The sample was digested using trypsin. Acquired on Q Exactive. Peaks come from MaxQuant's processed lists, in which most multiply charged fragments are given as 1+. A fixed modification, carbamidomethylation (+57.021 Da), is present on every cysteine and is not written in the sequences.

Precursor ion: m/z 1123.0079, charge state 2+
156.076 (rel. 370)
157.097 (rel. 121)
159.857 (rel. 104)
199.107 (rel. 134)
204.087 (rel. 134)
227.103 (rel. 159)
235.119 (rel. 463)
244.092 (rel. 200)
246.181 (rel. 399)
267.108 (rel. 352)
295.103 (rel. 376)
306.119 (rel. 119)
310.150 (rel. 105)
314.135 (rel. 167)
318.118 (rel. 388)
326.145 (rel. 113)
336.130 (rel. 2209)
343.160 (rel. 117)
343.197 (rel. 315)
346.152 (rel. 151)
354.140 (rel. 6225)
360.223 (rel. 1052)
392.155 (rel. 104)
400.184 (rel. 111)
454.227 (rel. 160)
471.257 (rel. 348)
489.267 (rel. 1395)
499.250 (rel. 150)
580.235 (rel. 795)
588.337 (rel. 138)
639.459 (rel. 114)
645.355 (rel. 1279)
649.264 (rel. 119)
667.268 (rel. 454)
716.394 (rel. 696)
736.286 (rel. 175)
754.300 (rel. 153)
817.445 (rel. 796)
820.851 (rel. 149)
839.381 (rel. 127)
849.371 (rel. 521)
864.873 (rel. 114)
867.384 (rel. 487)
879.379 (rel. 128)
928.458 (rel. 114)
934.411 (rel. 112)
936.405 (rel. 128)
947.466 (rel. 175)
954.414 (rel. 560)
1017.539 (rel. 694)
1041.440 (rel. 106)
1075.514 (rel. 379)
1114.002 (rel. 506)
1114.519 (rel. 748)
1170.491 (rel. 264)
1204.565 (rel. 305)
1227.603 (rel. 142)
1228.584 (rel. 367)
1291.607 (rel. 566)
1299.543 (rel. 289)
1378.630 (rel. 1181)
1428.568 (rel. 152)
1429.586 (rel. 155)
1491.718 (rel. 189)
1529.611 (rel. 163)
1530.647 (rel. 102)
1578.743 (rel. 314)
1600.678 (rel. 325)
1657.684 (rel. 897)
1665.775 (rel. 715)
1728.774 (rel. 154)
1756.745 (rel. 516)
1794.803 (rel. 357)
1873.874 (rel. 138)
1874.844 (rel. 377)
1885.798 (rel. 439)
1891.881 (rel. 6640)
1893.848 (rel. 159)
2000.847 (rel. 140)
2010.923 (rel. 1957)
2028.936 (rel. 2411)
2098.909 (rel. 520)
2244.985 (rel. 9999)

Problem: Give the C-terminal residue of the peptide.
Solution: K, lysine.

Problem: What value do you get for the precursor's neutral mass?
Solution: 2244.001 Da. Working: subtract the proton mass 1.00728 from the m/z, then multiply by 2.

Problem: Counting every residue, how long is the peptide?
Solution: 21 amino acid residues.

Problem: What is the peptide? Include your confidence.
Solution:
* SEHPESSLSSEEETAGVENVK (99%)

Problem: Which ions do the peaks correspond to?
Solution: 1891.881 [y18], 354.140 [b3], 2028.936 [y19], 336.130 [b3-H2O], 2010.923 [y19-H2O], 489.267 [y4], 645.355 [y6], 1378.630 [y13], 360.223 [y3], 1657.684 [b16], 817.445 [y8], 580.235 [b5], 1665.775 [y16], 716.394 [y7], 1291.607 [y12], 954.414 [b9], 849.371 [b8-H2O], 2098.909 [b20], 1756.745 [b17], 1114.002 [precursor-H2O(2+)], 867.384 [b8], 235.119 [internal HP], 667.268 [b6], 1885.798 [b18], 246.181 [y2], 1075.514 [y10], 1874.844 [y18-NH3], 1794.803 [y17], 267.108 [internal EH], 471.257 [y4-H2O], 1600.678 [b15], 343.197 [y3-NH3], 1578.743 [y15], 1204.565 [y11], 1299.543 [b12], 1170.491 [b11], 244.092 [internal EN], 1491.718 [y14], 736.286 [b7-H2O], 314.135 [internal PES], 1529.611 [b14], 227.103 [internal PE], 754.300 [b7], 1428.568 [b13], 1873.874 [y18-H2O], 588.337 [y5], 199.107 [internal PE-CO], 936.405 [b9-H2O], 157.097 [internal GV], 649.264 [b6-H2O], 343.160 [internal VEN], 928.458 [y9-H2O], 326.145 [a3], 400.184 [internal GVEN], 1041.440 [b10]

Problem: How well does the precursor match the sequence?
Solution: We calculate m/z 1123.0088, so the error is -0.8 ppm.